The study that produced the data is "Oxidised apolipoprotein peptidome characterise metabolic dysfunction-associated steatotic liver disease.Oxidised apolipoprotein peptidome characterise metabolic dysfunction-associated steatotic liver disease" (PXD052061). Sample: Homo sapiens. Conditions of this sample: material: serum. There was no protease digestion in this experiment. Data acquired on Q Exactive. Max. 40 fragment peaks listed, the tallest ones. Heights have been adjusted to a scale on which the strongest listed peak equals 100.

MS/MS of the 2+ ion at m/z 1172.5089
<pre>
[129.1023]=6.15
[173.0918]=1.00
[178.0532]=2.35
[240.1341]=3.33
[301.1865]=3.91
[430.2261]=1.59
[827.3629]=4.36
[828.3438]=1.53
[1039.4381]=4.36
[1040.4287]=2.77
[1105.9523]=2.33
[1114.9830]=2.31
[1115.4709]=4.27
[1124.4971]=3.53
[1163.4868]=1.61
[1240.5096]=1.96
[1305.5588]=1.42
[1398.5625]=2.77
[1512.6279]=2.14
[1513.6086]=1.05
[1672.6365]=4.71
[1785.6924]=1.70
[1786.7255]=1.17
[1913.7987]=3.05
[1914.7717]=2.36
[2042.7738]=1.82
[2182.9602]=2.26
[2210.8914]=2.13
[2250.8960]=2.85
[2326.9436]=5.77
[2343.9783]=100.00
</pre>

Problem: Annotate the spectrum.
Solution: 173.0918 y2, 301.1865 y3, 430.2261 y4, 827.3629 b6, 1039.4381 b8, 1105.9523 b19-H2O^2, 1114.9830 b19^2, 1163.4868 p-H2O^2, 1240.5096 b10, 1305.5588 y12, 1398.5625 b12, 1512.6279 b13, 1672.6365 b14, 1914.7717 b16, 2210.8914 b19-H2O

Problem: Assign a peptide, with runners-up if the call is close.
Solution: (pyro)-QWVRC(cam)NPDSNSANC(cam)LEEKGP, 99%

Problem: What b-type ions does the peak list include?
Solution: b6, b8, b10, b12, b13, b14, b16 and b19.